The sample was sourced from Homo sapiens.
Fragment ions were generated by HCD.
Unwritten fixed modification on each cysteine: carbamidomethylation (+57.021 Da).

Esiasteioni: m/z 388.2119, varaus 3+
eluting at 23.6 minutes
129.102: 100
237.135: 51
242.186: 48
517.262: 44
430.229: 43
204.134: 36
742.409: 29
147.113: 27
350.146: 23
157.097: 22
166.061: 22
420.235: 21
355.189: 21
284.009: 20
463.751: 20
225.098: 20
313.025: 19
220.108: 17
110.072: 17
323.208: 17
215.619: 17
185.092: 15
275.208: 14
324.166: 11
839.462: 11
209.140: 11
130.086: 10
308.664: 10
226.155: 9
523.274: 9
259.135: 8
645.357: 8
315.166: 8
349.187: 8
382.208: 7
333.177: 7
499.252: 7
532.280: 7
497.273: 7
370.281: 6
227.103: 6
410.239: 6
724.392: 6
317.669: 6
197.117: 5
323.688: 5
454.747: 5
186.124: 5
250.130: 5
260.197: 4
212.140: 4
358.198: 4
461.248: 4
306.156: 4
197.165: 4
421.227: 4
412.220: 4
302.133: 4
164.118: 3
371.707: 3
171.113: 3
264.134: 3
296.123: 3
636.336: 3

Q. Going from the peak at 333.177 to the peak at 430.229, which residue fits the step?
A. Measured gap 97.052 versus residue mass 97.053: a match to proline (P).

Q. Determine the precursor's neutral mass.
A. 1161.614 Da, the result of (m/z minus 1.00728) times 3.

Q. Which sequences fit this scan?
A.
1) VHSPPKSPEGK (99%)

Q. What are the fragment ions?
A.
- 129.10: y1-H2O
- 237.14: b2
- 517.26: y5
- 430.23: y4
- 204.13: y2
- 742.41: y7
- 147.11: y1
- 157.10: SP-CO internal
- 420.24: y8^2+
- 355.19: y10^3+
- 463.75: y9^2+
- 225.10: HS internal
- 110.07: H immonium
- 323.21: PPK internal
- 215.62: y4^2+
- 185.09: SP internal
- 324.17: b3
- 839.46: y8
- 209.14: a2
- 130.09: y1-NH3
- 226.16: PK internal
- 523.27: y10-H2O^2+
- 259.14: y5^2+
- 645.36: y6
- 315.17: y3-H2O
- 382.21: p-H2O^3+
- 333.18: y3
- 499.25: y5-H2O
- 532.28: y10^2+
- 227.10: PE internal
- 410.24: SPPK internal
- 724.39: y7-H2O
- 323.69: b6^2+
- 454.75: y9-H2O^2+
- 186.12: y2-H2O
- 250.13: y5-H2O^2+
- 358.20: b7-H2O^2+
- 306.16: b3-H2O
- 412.22: y4-H2O
- 371.71: y7^2+
- 636.34: PPKSPE internal